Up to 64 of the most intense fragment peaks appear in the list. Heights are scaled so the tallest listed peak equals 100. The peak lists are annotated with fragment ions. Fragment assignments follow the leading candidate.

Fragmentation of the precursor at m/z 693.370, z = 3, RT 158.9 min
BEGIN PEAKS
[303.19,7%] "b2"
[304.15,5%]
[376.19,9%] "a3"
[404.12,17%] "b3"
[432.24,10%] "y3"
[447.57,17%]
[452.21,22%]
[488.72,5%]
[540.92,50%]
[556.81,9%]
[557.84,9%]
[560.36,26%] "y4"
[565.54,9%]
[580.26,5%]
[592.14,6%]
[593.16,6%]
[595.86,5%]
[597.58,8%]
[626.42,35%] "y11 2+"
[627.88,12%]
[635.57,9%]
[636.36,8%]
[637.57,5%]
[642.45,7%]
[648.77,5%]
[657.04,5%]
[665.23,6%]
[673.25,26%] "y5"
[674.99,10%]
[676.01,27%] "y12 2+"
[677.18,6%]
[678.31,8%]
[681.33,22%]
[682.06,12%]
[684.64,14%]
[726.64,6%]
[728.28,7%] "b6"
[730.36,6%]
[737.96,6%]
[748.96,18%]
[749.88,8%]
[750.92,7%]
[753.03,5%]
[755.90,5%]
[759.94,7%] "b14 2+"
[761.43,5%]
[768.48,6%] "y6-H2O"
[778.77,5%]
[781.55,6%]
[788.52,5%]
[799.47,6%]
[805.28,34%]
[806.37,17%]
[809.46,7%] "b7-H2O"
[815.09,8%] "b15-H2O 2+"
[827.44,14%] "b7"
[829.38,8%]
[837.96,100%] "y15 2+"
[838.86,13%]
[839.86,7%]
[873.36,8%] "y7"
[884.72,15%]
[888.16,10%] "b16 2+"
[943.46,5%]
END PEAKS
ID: [+42.0106]-METPQVVPPAISLIQQER (prob. 99%)
Modified residues: acetylation on the N-terminus
Calculated mass: 2077.0878 Da
Bond coverage: 9 of 17
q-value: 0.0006
Species: Paratrimastix pyriformis
Order taken from the database: M1-E2, P4-V6, P8-I11, S12-L13, E17-R18

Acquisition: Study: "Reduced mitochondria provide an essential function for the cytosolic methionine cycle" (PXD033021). Species sampled: Paratrimastix pyriformis. Recorded for this sample: material: cells; tmt channels: differential centrifugation subcellular fractions (LOPIT). Proteolytic enzyme: trypsin. Instrument used: Orbitrap Fusion. Fragmentation used: CID. MS2 resolution: low (0.5 m/z tolerance).